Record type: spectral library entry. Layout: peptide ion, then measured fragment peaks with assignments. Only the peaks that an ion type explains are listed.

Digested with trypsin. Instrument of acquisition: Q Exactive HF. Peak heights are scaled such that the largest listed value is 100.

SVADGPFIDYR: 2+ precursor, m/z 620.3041
120.080,"36" imm. F
136.075,"50" imm. Y
158.092,"7" y(1)-17
159.112,"100" a(2)
175.118,"39" y(1)
187.107,"41" b(2)
201.122,"12" int ID-28
229.117,"11" int ID
240.133,"9" b(3)-18
338.181,"54" y(2)
453.204,"10" y(3)
566.292,"10" y(4)
713.358,"13" y(5)
810.402,"16" y(6)
867.429,"51" y(7)
982.451,"18" y(8)
1053.505,"33" y(9)
Posterior probability: 0.99